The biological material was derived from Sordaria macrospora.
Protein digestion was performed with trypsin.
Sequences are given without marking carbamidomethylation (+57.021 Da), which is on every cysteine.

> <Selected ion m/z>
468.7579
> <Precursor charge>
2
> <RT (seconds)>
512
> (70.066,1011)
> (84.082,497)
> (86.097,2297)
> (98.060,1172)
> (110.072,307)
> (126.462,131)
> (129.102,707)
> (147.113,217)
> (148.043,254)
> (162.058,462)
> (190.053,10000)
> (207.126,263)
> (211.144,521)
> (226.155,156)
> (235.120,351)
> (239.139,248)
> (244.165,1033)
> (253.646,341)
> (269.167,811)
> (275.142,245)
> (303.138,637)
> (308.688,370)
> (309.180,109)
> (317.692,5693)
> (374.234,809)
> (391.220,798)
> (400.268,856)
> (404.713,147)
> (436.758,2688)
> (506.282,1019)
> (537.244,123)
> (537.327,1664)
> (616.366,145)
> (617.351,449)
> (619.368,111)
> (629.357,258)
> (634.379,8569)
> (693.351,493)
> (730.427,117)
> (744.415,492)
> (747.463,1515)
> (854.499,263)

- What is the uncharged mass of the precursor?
  The calculation (m/z − 1.00728) × 2 returns 935.501 Da.

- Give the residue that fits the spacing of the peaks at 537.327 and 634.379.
  It works out to 97.052, which fits proline (P) (residue mass 97.053).

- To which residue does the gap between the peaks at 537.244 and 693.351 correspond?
  The gap is 156.107, which matches arginine (R), residue mass 156.101.

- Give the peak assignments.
  190.05: b1, 634.38: y5, 317.69: y5 2+, 436.76: precursor-CH4SO 2+, 86.10: imm(L/I), 537.33: y4, 747.46: y6, 244.17: y2, 70.07: imm(P), 400.27: y3, 269.17: y4 2+, 374.23: y6 2+, 391.22: int. PHR, 129.10: y1-H2O, 303.14: b2, 211.14: int. LP, 84.08: imm(K-NH3), 693.35: b5, 162.06: a1, 617.35: y5-NH3, 235.12: int. PH, 110.07: imm(H), 207.13: int. PH-CO, 629.36: b5-CH4SO, 239.14: b2-CH4SO, 275.14: a2, 147.11: y1, 226.16: y2-H2O, 537.24: b4, 309.18: y5-NH3 2+

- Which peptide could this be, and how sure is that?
  [+42.0106]-M[+15.9949]LPHRPK (confidence 99%)

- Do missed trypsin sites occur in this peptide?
  There are none.